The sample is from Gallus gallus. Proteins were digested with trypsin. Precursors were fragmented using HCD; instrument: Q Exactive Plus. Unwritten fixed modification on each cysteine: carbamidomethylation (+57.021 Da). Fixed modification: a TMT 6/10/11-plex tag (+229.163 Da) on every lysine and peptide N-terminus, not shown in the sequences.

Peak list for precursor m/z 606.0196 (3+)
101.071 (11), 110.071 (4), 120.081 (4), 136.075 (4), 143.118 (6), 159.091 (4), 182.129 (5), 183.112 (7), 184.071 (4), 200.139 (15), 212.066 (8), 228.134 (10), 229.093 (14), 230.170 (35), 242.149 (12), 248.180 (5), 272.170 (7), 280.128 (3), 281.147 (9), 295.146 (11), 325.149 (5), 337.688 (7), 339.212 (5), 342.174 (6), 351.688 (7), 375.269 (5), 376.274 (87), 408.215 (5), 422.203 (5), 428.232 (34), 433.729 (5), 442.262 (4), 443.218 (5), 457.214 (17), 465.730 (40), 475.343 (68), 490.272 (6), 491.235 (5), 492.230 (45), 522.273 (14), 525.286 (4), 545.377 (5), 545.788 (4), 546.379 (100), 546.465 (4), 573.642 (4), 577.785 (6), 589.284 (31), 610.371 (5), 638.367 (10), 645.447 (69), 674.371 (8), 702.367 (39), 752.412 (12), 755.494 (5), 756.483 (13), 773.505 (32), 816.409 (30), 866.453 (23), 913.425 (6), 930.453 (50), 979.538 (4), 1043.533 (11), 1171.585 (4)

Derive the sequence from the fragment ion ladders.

The precursor at m/z 606.0196 with charge 3+ has a neutral mass of 1815.037 Da.

y series, read from the C-terminus, beginning at water plus a proton (19.018):
y1 376.274: +357.256 = K(+229.16)
y2 475.343: +99.069 = V
y3 546.379: +71.036 = A
y4 645.447: +99.068 = V
y5 773.505: +128.058 = Q
Mass difference, last y ion to MH+: 1042.54 = an unresolved gap

b ions, from the N-terminus, starting at a proton (1.007):
b2 492.230: +491.223 = a gap that fits D + M(+15.99), after taking off the terminal +229.16 (order open)
b3 589.284: +97.054 = P
b4 702.367: +113.083 = L/I
b5 816.409: +114.042 = N
b6 930.453: +114.044 = N
b7 1043.533: +113.080 = L/I
b8 1171.585: +128.052 = Q

Together the steps give [491.223 Da]PLNNLQVAVK, with each open stretch written as its mass. L = Leu or Ile.

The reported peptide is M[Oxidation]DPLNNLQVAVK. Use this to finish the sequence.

Gap 491.223 -> [TMT6plex]-M[Oxidation]D (491.225)
Total: 1815.033 Da calculated, 1815.037 Da from the precursor.

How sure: very high
What each peak is: 546.379 y3+; 376.274 y1+; 645.447 y4+; 475.343 y2+; 930.453 b6+; 492.230 b2+; 702.367 b4+; 230.170 whole tag; 428.232 b2-CH4SO+; 773.505 y5+; 589.284 b3+; 816.409 b5+; 866.453 b6-CH4SO+; 200.139 int LN-CO; 229.093 int NN; 756.483 y5-NH3+; 242.149 int LQ; 752.412 b5-CH4SO+; 1043.533 b7+; 101.071 immonium Q; 638.367 b4-CH4SO+; 228.134 int LN; 674.371 a4+; 342.174 int LNN; 913.425 b6-NH3+; 1171.585 b8+; 979.538 b7-CH4SO+; 525.286 b3-CH4SO+